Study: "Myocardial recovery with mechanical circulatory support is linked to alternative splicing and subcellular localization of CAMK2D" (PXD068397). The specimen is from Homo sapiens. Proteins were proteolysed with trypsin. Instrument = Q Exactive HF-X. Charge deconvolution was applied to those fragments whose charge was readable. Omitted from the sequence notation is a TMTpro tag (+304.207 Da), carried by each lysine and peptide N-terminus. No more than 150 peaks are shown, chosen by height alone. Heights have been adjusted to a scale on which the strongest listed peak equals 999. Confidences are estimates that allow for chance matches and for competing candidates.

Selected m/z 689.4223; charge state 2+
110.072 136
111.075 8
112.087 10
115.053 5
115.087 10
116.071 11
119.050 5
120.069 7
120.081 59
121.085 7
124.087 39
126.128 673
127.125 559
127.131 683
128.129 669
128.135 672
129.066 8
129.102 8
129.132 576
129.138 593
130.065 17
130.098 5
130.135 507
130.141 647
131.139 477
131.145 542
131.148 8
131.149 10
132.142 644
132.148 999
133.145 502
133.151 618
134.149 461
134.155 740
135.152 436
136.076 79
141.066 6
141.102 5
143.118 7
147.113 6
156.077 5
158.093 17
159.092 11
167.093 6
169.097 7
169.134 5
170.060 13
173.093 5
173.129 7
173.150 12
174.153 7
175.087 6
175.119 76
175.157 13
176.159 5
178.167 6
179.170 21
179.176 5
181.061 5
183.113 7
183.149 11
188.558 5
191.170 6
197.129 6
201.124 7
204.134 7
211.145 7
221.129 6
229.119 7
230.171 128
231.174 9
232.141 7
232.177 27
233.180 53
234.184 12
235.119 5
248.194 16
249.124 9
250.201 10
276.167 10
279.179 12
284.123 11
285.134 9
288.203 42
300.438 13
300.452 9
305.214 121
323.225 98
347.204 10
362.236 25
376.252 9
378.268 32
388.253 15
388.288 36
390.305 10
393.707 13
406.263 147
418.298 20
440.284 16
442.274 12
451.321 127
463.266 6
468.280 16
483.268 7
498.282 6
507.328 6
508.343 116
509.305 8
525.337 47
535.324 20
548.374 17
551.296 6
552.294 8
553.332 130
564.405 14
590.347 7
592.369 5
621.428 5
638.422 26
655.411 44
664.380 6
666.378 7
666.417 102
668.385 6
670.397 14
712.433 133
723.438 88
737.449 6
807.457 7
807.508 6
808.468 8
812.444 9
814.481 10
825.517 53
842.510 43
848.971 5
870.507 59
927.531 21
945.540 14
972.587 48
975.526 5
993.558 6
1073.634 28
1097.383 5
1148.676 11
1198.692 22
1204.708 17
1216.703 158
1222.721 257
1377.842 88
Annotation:
  120.081 imm. F
  121.085 imm. F M+1
  126.128 reporter
  127.125 reporter
  127.131 reporter
  128.129 reporter
  128.135 reporter
  129.132 reporter
  129.138 reporter
  130.135 reporter
  130.141 reporter
  131.139 reporter
  131.145 reporter
  131.148 reporter
  131.149 reporter
  132.142 reporter
  132.148 reporter
  133.145 reporter
  133.151 reporter
  134.149 reporter
  134.155 reporter
  135.152 reporter
  305.214 intact tag
  378.268 a1
  406.263 b1
  451.321 y1
  508.343 y2
  525.337 a2
  535.324 b2-H2O
  553.332 b2
  638.422 a3
  655.411 y3
  666.417 b3
  712.433 y4
  723.438 b4
  825.517 y5
  842.510 a5
  870.507 b5
  927.531 b6
  972.587 y6
  1377.842 prec
Candidates:
- TFLGFGK [very strong]
Modified residues: only the fixed ones
Molecular formula: C54[13C]14H106N10[15N]4O15
Precursor mass error: -0.9 ppm
Explained intensity: 86%
Observed mass: 1376.830 Da